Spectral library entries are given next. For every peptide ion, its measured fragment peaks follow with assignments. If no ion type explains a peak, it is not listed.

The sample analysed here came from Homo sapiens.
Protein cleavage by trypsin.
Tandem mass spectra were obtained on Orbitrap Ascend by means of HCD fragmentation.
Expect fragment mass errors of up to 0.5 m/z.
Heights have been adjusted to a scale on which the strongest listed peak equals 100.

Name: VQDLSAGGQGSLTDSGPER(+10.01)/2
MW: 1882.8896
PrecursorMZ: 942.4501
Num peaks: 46
185.13 7 y(1)
211.07 8 b(2)-NH3
228.08 23 b(2)
326.14 7 b(3)-NH3
343.11 56 b(3)
393.15 5 y(3)-H2O
411.23 11 y(3)
428.25 9 a(4)
439.19 3 b(4)-NH3
456.14 10 b(4)
468.23 13 y(4)
469.20 3 y(4) iso1
486.34 3 y(9)++
525.25 7 b(5)-H2O
543.28 5 b(5)
555.25 61 y(5)
556.16 4 y(5) iso1
596.34 3 b(6)-H2O
614.39 5 b(6)
652.38 4 y(6)-H2O
670.32 15 y(6)
710.40 4 b(8)-H2O
753.37 3 y(7)-H2O
771.39 28 y(7)
856.43 5 b(9)
884.51 15 y(8)
933.46 8 precursor-H2O++
971.48 15 y(9)
1010.44 3 y(10)-H2O
1028.51 56 y(10)
1029.41 3 y(10) iso1
1139.49 10 y(11)-NH3
1156.52 15 y(11)
1195.58 3 y(12)-H2O
1213.54 32 y(12)
1252.62 7 y(13)-H2O
1270.61 100 y(13)
1323.56 4 y(14)-H2O
1324.75 3 y(14)-H2O iso1
1341.66 63 y(14)
1342.81 4 y(14) iso1
1410.67 8 y(15)-H2O
1428.68 83 y(15)
1429.62 6 y(15) iso1
1541.69 14 y(16)
1656.78 35 y(17)
Estimated confidence: 99%

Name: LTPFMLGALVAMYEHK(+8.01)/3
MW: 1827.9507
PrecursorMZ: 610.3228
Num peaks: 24
187.08 38 a(2)
215.13 19 b(2)
274.16 13 y(2)-H2O
292.15 28 y(2)
443.24 11 y(7)++
539.06 24 y(14)+++
566.32 8 y(4)-H2O
584.28 34 y(4)
585.31 9 y(4) iso1
620.40 14 y(11)++
715.36 51 y(5)
716.42 8 y(5) iso1
759.52 13 y(13)++
768.36 12 y(6)-H2O
786.43 100 y(6)
787.42 20 y(6) iso1
808.15 20 y(14)++
885.48 53 y(7)
998.55 22 y(8)
1069.61 13 y(9)
1126.57 50 y(10)
1127.55 16 y(10) iso1
1239.67 26 y(11)
1370.75 21 y(12)
Estimated confidence: 99%

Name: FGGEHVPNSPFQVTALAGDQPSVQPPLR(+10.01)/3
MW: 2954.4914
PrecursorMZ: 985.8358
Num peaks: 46
185.09 9 y(1)
373.14 13 b(4)-H2O
395.22 6 y(3)
452.26 7 y(8)++
474.38 15 y(4)-H2O
492.36 62 y(4)
511.82 7 b(10)++
528.24 8 b(5)
599.37 16 a(6)
620.39 16 y(5)
627.32 43 b(6)
628.34 9 b(6) iso1
649.39 25 b(12)++
698.77 18 b(13)++
719.47 4 y(6)
740.48 25 b(14)-H2O++
749.44 8 b(14)++
775.82 11 b(15)-H2O++
784.82 13 b(15)++
806.49 11 y(7)
838.49 7 b(8)
841.56 9 b(16)++
903.58 100 y(8)
904.51 14 y(8) iso1
907.44 6 b(9)-H2O
925.47 19 b(9)
926.46 5 b(9) iso1
1014.60 10 y(9)-NH3
1031.62 38 y(9)
1032.58 5 y(9) iso1
1146.69 22 y(10)
1147.61 4 y(10) iso1
1169.54 12 b(11)
1186.67 6 y(11)-NH3
1203.63 76 y(11)
1204.57 15 y(11) iso1
1274.68 40 y(12)
1275.71 8 y(12) iso1
1297.65 11 b(12)
1298.58 8 b(12) iso1
1387.79 22 y(13)
1388.67 5 y(13) iso1
1396.66 9 b(13)
1458.78 9 y(14)
1559.81 10 y(15)
1681.83 8 b(16)
Estimated confidence: 99%

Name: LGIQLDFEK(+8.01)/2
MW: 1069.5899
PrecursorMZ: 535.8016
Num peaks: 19
120.10 50 imm(F)
143.07 32 a(2)
155.14 18 y(1)
171.11 18 b(2)
266.16 13 y(2)-H2O or b(3)-H2O
284.14 14 y(2) or b(3)
431.17 39 y(3)
470.28 8 y(8)-H2O++
546.30 33 y(4)
547.43 14 y(4) iso1
642.35 13 y(5)-NH3
659.39 77 y(5)
660.46 8 y(5) iso1
769.43 43 b(7)-H2O
770.40 56 b(7)-NH3 or y(6)-NH3
787.40 82 y(6)
900.52 28 y(7)
940.54 11 y(8)-NH3
957.54 100 y(8)
Estimated confidence: 99%

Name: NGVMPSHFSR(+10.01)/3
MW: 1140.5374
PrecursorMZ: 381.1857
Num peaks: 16
120.06 25 imm(F)
155.08 22 b(2)-NH3
185.13 50 y(1)
250.00 25 b(5)++
271.05 20 b(3)
278.56 86 y(4)++
322.15 37 y(5)++
370.65 87 y(6)++
374.22 24 a(4)
419.23 81 y(3)
556.35 55 y(4)
557.29 16 y(4) iso1
643.35 100 y(5)
740.42 92 y(6)
741.37 18 y(6) iso1
871.43 10 y(7)
Estimated confidence: 99%